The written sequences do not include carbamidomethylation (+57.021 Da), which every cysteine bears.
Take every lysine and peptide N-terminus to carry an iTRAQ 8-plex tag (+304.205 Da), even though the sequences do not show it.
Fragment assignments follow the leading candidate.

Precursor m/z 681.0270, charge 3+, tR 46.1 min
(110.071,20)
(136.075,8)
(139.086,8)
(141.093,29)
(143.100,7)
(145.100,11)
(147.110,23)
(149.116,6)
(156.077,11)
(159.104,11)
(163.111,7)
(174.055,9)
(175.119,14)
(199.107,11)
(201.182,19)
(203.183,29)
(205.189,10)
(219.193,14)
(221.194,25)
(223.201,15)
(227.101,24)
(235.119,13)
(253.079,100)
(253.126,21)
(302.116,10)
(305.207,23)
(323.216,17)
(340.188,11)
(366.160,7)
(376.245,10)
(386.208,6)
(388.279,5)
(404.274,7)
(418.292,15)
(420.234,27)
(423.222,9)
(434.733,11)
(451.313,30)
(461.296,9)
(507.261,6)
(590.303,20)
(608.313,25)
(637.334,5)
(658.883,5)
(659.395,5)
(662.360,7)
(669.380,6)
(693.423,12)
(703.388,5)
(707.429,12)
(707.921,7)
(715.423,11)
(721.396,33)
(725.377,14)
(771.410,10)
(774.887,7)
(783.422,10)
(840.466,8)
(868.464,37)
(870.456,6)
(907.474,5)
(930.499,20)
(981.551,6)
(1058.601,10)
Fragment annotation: 175.119 y(1) +R; 771.410 y(7); 386.208 y(7)++; 868.464 y(8) +P; 434.733 y(8)++; 376.245 b(1) +A; 725.377 b(4) +SFD; 907.474 b(6)-H2O
Possible sequences:
#1 ASFDISFTPPSGQNIR: 90%
Calculated mass: 2040.0583 Da
Intensity explained: 11%
Bonds covered: 5 of 15
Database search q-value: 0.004
Precursor neutral mass: 2040.059 Da
Stretches of unproven order: S2-D4, I5-T8, P10-I15

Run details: Biological source: Penaeus vannamei. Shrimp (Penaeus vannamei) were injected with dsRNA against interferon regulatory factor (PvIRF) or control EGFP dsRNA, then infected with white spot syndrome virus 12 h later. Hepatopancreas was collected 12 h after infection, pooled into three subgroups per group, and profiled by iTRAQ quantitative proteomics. Experimental condition: material: hepatopancreas; treatment: white spot syndrome virus infection; time: 12 h post infection. Enzyme: trypsin. Acquired on Q Exactive HF.